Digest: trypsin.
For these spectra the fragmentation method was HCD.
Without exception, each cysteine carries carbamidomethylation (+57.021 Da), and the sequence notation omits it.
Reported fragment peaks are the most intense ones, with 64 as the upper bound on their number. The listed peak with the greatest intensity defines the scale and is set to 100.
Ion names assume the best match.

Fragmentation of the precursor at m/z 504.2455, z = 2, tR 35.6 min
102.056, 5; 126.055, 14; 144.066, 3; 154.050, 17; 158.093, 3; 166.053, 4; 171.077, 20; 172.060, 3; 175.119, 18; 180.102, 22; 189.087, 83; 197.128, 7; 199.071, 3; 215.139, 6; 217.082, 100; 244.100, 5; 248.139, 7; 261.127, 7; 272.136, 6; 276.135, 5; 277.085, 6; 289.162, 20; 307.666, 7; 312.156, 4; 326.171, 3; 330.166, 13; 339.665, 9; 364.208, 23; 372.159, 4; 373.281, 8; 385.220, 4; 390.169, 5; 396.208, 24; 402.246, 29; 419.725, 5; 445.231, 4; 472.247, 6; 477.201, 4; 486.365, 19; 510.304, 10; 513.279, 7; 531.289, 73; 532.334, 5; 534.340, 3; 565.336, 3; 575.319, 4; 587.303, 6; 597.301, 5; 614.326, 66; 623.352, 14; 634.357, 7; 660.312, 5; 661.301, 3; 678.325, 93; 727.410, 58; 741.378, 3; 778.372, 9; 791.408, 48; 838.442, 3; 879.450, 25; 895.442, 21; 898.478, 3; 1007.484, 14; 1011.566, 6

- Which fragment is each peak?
  m/z 175.119: y1 +R
m/z 289.162: y2 +N
m/z 402.246: y3 +L
m/z 531.289: y4 +E
m/z 678.325: y5 +M[Oxidation]
m/z 339.665: y5++
m/z 791.408: y6 +I
m/z 396.208: y6++
m/z 217.082: b2 +SE
m/z 330.166: b3 +I
m/z 477.201: b4 +M[Oxidation]
m/z 158.093: y1-NH3
m/z 272.136: y2-NH3
m/z 385.220: y3-NH3
m/z 513.279: y4-H2O
m/z 614.326: y5-CH4SO
m/z 660.312: y5-H2O
m/z 661.301: y5-NH3
m/z 307.666: y5-CH4SO++
m/z 727.410: y6-CH4SO
m/z 364.208: y6-CH4SO++
m/z 199.071: b2-H2O
m/z 312.156: b3-H2O
m/z 189.087: a2
m/z 472.247: p-CH4SO++
m/z 1007.484: p
m/z 261.127: int IM[Oxidation]
m/z 277.085: int M[Oxidation]E
m/z 372.159: int EIM[Oxidation]-H2O
m/z 390.169: int EIM[Oxidation]
m/z 102.056: Imm-E

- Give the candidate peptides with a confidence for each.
  SEIM[Oxidation]ELNR, very strong, 99%

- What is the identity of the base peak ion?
  m/z 217.082 is due to b2, that is, the first 2 residues (SE), charge 1+.

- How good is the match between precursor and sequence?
  Theoretical m/z 504.2449; mass error +1.1 ppm.

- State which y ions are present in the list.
  y1, y2, y3, y4, y5 and y6.

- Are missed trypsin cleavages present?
  There are none.